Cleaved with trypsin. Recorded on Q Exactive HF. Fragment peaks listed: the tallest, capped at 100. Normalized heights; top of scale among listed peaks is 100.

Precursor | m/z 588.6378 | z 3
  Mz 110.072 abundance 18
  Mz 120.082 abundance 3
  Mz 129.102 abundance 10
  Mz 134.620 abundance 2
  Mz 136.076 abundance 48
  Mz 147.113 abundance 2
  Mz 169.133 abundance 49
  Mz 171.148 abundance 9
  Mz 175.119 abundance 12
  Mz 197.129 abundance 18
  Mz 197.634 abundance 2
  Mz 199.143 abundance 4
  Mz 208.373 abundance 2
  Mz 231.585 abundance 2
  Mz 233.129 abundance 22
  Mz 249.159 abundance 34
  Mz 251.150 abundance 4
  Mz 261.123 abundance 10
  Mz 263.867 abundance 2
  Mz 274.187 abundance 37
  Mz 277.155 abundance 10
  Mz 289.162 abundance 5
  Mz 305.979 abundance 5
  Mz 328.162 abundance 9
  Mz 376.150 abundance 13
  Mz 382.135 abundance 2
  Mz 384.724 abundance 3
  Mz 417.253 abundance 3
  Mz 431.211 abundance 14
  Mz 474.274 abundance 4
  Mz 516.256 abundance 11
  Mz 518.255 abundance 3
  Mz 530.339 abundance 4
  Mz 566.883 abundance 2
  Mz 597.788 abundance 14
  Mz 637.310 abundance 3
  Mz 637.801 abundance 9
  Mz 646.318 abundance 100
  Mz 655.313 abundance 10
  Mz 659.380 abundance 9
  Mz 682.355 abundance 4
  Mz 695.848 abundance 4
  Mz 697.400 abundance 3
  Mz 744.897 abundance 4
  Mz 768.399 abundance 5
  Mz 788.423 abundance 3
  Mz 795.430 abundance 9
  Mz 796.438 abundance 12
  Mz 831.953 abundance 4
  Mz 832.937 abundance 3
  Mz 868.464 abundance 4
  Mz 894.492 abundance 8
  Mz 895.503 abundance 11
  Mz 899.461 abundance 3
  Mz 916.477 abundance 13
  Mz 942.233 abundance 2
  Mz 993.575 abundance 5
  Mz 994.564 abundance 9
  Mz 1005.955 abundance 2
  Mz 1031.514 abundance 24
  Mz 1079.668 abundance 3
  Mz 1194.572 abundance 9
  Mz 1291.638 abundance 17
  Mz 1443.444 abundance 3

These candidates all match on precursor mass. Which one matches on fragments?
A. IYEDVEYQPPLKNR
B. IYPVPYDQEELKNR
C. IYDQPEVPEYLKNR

B, i.e. IYPVPYDQEELKNR.

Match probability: 99%
Matched peaks: 175.119 -> y1, 289.162 -> y2, 417.253 -> y3, 530.339 -> y4, 659.380 -> y5, 788.423 -> y6, 916.477 -> y7, 1031.514 -> y8, 516.256 -> y8++, 1194.572 -> y9, 597.788 -> y9++, 1291.638 -> y10, 646.318 -> y10++, 695.848 -> y11++, 277.155 -> b2, 899.461 -> y7-NH3, 637.310 -> y10-H2O++, 637.801 -> y10-NH3++, 249.159 -> a2, 233.129 -> int YP-CO, 261.123 -> int YP, 376.150 -> int PYD, 136.076 -> Imm-Y
Likely interfering peptide: VPEREALVVLHEDVR [z=3] - 197.129 -> b2, 274.187 -> y2, 518.255 -> y4, 655.313 -> y5, 682.355 -> b6, 768.399 -> y6, 795.430 -> b7, 993.575 -> b9